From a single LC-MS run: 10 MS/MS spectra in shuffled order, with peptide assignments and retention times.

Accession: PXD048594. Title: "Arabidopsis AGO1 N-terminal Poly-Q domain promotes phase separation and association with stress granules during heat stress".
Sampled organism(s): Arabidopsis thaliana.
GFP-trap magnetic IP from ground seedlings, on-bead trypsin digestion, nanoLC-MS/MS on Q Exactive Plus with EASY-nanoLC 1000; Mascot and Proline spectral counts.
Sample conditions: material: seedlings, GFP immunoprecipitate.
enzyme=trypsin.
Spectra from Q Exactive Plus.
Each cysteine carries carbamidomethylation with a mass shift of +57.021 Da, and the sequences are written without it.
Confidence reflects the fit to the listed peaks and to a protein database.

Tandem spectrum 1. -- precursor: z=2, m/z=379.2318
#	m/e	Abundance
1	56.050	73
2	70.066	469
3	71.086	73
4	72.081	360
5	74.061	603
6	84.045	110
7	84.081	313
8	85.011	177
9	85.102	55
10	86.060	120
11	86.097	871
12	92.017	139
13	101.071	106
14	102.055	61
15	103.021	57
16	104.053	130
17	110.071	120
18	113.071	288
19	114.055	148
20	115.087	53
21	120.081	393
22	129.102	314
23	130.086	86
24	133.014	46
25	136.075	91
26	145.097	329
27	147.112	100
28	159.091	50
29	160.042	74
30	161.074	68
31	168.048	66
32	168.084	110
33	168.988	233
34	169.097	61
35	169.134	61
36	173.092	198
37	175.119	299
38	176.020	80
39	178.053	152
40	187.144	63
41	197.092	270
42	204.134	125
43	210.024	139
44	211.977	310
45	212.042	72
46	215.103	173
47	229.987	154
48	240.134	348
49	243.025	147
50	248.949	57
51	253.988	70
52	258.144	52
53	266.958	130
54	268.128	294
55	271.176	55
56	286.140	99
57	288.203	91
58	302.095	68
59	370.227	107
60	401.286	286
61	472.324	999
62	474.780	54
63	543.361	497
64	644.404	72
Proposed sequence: [+42.0106]-ATAALLR - 99%
Fragment matches: 74.06 [imm T], 86.06 [a1], 86.10 [imm L/I], 114.06 [b1], 175.12 [y1], 197.09 [b2-18], 215.10 [b2], 258.14 [a3], 268.13 [b3-18], 271.18 [y2-17], 286.14 [b3], 288.20 [y2], 370.23 [prec-18^2], 401.29 [y3], 472.32 [y4], 543.36 [y5], 644.40 [y6]
Elution time: 90.0 minutes

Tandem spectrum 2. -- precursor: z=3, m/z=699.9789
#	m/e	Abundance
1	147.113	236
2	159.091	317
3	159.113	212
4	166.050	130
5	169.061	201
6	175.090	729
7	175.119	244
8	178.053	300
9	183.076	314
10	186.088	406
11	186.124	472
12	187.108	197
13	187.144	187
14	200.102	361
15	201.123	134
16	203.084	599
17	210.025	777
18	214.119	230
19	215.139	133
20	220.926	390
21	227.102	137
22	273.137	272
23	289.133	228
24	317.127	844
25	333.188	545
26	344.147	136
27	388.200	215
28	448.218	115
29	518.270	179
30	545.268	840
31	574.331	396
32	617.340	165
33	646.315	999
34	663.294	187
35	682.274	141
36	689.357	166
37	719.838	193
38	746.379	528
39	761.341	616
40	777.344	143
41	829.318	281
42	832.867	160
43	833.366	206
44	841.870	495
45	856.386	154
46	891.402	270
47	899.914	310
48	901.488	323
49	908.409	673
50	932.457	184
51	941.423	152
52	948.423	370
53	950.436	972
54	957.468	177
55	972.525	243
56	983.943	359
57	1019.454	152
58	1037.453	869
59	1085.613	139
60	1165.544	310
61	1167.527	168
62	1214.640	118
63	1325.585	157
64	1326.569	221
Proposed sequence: MANVEDLCKEFDTPDSAR - 99%
Fragment matches: 175.09 [a2], 175.12 [y1], 186.09 [internal-AN], 186.12 [internal-NV-28], 203.08 [b2], 214.12 [internal-NV], 273.14 [y5^2], 289.13 [a3], 317.13 [b3], 333.19 [y3], 344.15 [internal-VED], 448.22 [y4], 545.27 [y5], 646.32 [y6], 663.29 [y11^2], 719.84 [y12^2], 761.34 [y7], 832.87 [y14-18^2], 833.37 [y14-17^2], 841.87 [y14^2], 891.40 [y15^2], 908.41 [y8], 948.42 [y16^2], 983.94 [y17^2], 1019.45 [y9-18], 1037.45 [y9], 1165.54 [y10], 1325.59 [y11]
Elution time: 111.7 minutes

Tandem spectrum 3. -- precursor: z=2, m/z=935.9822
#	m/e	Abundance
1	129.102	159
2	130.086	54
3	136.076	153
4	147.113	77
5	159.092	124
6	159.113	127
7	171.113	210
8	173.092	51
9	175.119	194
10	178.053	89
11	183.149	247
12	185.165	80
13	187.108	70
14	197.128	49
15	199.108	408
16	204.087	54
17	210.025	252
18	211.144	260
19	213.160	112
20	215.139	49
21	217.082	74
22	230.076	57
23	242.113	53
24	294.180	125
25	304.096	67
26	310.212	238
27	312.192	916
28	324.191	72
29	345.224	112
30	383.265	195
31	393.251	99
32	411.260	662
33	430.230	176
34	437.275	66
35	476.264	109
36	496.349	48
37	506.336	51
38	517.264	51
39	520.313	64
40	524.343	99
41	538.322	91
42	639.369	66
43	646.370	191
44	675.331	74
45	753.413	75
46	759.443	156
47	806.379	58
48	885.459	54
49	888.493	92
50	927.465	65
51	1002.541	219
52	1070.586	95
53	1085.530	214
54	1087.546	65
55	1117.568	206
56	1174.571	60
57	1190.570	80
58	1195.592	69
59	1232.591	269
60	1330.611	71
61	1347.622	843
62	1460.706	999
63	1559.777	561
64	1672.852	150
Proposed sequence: TPIVIDDDNELGLMAVR - 99%
Fragment matches: 171.11 [a2], 175.12 [y1], 183.15 [internal-PI-28], 185.17 [internal-IV-28], 199.11 [b2], 211.14 [internal-PI], 213.16 [internal-IV], 230.08 [internal-DN], 294.18 [b3-18], 310.21 [internal-PIV], 312.19 [b3], 345.22 [y3], 383.27 [a4], 393.25 [b4-18], 411.26 [b4], 476.26 [y4], 496.35 [a5], 506.34 [b5-18], 524.34 [b5], 538.32 [internal-PIVID], 639.37 [b6], 646.37 [y6], 885.46 [y16^2], 888.49 [y8], 927.47 [prec-17^2], 1002.54 [y9], 1117.57 [y10], 1232.59 [y11], 1347.62 [y12], 1460.71 [y13], 1559.78 [y14], 1672.85 [y15]
Elution time: 130.6 minutes

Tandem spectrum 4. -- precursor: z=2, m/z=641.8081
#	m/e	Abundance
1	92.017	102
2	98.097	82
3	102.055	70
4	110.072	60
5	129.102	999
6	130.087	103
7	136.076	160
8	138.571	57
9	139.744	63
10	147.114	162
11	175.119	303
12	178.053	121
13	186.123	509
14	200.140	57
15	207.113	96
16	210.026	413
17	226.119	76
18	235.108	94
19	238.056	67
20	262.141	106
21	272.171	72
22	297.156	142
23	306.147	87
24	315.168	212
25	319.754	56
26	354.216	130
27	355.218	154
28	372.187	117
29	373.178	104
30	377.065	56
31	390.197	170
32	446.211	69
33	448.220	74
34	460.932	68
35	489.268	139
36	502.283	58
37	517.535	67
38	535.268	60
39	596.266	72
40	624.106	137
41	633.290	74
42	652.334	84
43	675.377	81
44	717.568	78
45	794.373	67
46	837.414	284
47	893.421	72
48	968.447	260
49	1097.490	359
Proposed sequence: GKEMGQYVQDK - 99%
Fragment matches: 102.06 [imm E], 129.10 [y1-18], 130.09 [y1-17], 136.08 [imm Y], 147.11 [y1], 186.12 [b2], 262.14 [y2], 297.16 [b3-18], 315.17 [b3], 372.19 [y3-18], 373.18 [y3-17], 390.20 [y3], 446.21 [b4], 448.22 [internal-GQYV], 489.27 [y4], 633.29 [prec-17^2], 652.33 [y5], 837.41 [y7], 893.42 [b8], 968.45 [y8], 1097.49 [y9]
Elution time: 48.3 minutes

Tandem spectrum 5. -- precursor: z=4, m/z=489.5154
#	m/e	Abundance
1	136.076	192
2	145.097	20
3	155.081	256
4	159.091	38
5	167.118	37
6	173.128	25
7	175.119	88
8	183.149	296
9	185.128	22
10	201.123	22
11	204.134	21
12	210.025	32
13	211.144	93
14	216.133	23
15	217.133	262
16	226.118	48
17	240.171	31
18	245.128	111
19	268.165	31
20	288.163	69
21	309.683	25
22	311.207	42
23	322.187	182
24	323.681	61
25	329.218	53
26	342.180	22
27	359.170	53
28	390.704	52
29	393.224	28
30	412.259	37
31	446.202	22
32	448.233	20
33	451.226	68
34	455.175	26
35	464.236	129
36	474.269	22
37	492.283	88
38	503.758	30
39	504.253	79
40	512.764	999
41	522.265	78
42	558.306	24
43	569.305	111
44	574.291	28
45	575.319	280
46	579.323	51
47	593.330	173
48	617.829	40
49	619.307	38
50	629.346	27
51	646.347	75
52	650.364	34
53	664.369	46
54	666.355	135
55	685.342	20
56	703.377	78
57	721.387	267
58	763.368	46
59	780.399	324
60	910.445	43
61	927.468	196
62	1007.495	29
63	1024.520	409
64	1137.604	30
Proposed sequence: KSLYTAGPLPFNSKEFR - 99%
Fragment matches: 136.08 [imm Y], 155.08 [internal-GP], 173.13 [internal-SL-28], 175.12 [y1], 183.15 [internal-PL-28], 201.12 [internal-SL], 211.14 [internal-PL], 216.13 [b2], 217.13 [internal-PF-28], 226.12 [y3^2], 245.13 [internal-PF], 268.17 [internal-GPL], 288.16 [b5-18^2], 311.21 [b3-18], 322.19 [y2], 323.68 [b6-18^2], 329.22 [b3], 342.18 [y8^3], 359.17 [internal-PFN], 390.70 [y6^2], 446.20 [internal-PFNS], 451.23 [y3], 464.24 [y7^2], 474.27 [b4-18], 492.28 [b4], 503.76 [y8-18^2], 504.25 [y8-17^2], 512.76 [y8^2], 569.31 [y9^2], 575.32 [b5-18], 579.32 [y4], 593.33 [b5], 617.83 [y10^2], 646.35 [y11^2], 664.37 [b6], 666.36 [y5], 703.38 [b7-18], 721.39 [b7], 763.37 [y6-17], 780.40 [y6], 910.45 [y7-17], 927.47 [y7], 1007.50 [y8-17], 1024.52 [y8], 1137.60 [y9]
Elution time: 133.6 minutes

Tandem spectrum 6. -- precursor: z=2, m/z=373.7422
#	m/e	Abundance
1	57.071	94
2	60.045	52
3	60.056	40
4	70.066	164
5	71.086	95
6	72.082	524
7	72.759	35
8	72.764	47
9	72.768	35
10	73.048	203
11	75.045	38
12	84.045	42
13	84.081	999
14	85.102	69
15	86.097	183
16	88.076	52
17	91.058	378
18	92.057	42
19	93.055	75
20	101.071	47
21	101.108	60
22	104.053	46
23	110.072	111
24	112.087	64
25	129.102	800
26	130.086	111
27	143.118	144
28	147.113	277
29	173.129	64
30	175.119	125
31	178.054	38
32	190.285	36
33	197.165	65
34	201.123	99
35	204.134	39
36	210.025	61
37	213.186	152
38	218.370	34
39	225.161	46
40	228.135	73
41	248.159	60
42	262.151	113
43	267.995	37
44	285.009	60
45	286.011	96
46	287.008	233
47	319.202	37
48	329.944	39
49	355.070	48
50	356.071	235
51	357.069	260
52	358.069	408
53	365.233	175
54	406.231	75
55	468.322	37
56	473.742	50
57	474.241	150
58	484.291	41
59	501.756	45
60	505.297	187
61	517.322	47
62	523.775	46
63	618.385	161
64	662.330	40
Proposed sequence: KLVSATK - 99%
Fragment matches: 60.05 [imm S], 72.08 [imm V], 84.08 [imm K-17], 86.10 [imm L/I], 101.11 [a1], 129.10 [y1-18], 130.09 [y1-17], 147.11 [y1], 225.16 [b2-17], 248.16 [y2], 319.20 [y3], 365.23 [prec-17^2], 406.23 [y4], 505.30 [y5], 618.39 [y6]
Elution time: 17.7 minutes

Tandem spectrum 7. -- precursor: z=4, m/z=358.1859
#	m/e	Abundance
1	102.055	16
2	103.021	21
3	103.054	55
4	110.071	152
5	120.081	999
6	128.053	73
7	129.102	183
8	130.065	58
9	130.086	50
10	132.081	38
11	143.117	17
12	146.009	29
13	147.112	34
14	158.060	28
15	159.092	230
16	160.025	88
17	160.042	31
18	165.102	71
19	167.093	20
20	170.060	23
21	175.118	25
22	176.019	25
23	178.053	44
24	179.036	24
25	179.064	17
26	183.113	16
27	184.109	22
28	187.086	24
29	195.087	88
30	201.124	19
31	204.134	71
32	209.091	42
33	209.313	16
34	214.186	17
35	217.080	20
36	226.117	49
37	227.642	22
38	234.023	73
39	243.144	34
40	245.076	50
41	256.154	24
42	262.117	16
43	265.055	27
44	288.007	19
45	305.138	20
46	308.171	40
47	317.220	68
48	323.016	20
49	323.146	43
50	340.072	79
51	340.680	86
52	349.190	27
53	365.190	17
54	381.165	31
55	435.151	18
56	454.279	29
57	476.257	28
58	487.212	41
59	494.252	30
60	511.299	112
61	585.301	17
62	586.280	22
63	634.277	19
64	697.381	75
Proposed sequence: FNKDEVWGHLGK - 99%
Fragment matches: 102.06 [imm E], 110.07 [imm H], 120.08 [imm F], 129.10 [y1-18], 130.09 [y1-17], 147.11 [y1], 159.09 [imm W], 167.09 [internal-GH-28], 195.09 [internal-GH], 204.13 [y2], 217.08 [internal-DE-28], 227.64 [y4^2], 243.14 [internal-NK], 245.08 [internal-DE], 256.15 [y5^2], 262.12 [b2], 308.17 [internal-GHL], 317.22 [y3], 340.68 [y6-17^2], 349.19 [y6^2], 365.19 [internal-GHLG], 381.17 [internal-WGH], 454.28 [y4], 487.21 [internal-NKDE], 494.25 [internal-WGHL], 511.30 [y5], 634.28 [b5], 697.38 [y6]
Elution time: 112.0 minutes

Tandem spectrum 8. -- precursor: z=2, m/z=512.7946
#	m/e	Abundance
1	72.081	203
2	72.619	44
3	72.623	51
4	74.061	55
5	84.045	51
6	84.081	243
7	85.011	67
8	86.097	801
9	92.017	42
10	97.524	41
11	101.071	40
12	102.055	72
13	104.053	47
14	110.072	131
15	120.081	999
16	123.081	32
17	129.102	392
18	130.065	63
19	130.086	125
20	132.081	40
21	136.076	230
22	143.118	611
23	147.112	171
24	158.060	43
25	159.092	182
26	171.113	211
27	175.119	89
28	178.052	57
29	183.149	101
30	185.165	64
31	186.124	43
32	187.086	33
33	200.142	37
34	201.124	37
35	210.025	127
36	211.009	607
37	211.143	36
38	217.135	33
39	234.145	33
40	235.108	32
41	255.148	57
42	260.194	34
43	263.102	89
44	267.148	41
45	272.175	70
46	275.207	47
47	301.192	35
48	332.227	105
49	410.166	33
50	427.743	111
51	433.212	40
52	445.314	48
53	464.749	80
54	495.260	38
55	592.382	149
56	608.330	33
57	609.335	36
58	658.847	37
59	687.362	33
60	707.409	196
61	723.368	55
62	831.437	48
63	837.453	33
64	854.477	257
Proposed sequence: GLFDFLGKK - 99%
Fragment matches: 84.08 [imm K-17], 86.10 [imm L/I], 120.08 [imm F], 129.10 [y1-18], 130.09 [y1-17], 143.12 [a2], 147.11 [y1], 171.11 [b2], 186.12 [internal-GK], 235.11 [internal-FD-28], 263.10 [internal-FD], 275.21 [y2], 332.23 [y3], 427.74 [y7^2], 433.21 [b4], 445.31 [y4], 592.38 [y5], 707.41 [y6], 837.45 [y7-17], 854.48 [y7]
Elution time: 126.8 minutes

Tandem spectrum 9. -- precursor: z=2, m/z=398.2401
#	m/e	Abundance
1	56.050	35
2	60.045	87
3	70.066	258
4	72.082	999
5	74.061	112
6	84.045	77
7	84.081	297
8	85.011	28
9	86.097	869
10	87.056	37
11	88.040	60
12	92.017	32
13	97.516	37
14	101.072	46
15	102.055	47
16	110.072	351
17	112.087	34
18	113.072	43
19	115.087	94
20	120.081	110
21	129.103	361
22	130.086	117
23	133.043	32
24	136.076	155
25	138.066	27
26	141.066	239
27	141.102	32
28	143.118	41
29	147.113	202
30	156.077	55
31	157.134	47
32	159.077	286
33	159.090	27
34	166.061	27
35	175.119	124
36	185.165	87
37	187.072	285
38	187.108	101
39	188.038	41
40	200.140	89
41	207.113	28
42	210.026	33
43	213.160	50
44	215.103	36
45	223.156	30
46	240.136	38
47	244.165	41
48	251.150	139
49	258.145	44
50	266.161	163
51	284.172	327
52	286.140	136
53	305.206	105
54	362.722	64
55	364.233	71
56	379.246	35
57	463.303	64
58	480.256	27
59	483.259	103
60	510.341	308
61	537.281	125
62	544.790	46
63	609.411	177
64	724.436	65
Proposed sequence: ADVLLHK - 98%
Fragment matches: 72.08 [imm V], 84.08 [imm K-17], 86.10 [imm L/I], 88.04 [imm D], 110.07 [imm H], 129.10 [y1-18], 130.09 [y1-17], 147.11 [y1], 159.08 [a2], 185.17 [internal-VL-28], 187.07 [b2], 187.11 [internal-DV-28], 213.16 [internal-VL], 215.10 [internal-DV], 223.16 [internal-LH-28], 251.15 [internal-LH], 258.15 [a3], 266.16 [y2-18], 284.17 [y2], 286.14 [b3], 305.21 [y5^2], 362.72 [y6^2], 364.23 [internal-LLH], 379.25 [y3-18], 463.30 [internal-VLLH], 510.34 [y4], 609.41 [y5], 724.44 [y6]
Elution time: 40.2 minutes

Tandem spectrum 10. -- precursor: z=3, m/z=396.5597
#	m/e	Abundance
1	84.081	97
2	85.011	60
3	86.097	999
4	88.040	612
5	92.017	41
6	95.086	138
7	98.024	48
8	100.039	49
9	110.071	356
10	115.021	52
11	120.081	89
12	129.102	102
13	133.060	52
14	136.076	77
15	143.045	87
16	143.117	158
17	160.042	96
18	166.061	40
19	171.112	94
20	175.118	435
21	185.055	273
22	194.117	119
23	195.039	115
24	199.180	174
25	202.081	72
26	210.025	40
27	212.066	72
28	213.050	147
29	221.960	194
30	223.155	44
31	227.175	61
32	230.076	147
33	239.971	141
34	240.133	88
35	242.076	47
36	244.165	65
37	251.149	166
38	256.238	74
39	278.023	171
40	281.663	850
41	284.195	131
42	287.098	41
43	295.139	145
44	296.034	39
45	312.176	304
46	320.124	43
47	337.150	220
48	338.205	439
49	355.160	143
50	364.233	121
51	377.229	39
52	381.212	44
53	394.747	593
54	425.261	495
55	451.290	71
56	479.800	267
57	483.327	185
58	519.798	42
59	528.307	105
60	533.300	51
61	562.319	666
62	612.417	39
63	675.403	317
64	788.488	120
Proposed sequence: DNGLLLHIHR - 99%
Fragment matches: 86.10 [imm L/I], 88.04 [a1], 110.07 [imm H], 143.12 [internal-GL-28], 171.11 [internal-GL], 175.12 [y1], 199.18 [internal-LL-28], 202.08 [a2], 212.07 [b2-18], 213.05 [b2-17], 223.16 [internal-LH-28], 227.18 [internal-LL], 230.08 [b2], 251.15 [internal-LH], 281.66 [y4^2], 284.20 [internal-GLL], 287.10 [b3], 312.18 [y2], 338.21 [y5^2], 364.23 [internal-LLH], 394.75 [y6^2], 425.26 [y3], 451.29 [y7^2], 479.80 [y8^2], 528.31 [y9-17^2], 562.32 [y4], 675.40 [y5], 788.49 [y6]
Elution time: 103.0 minutes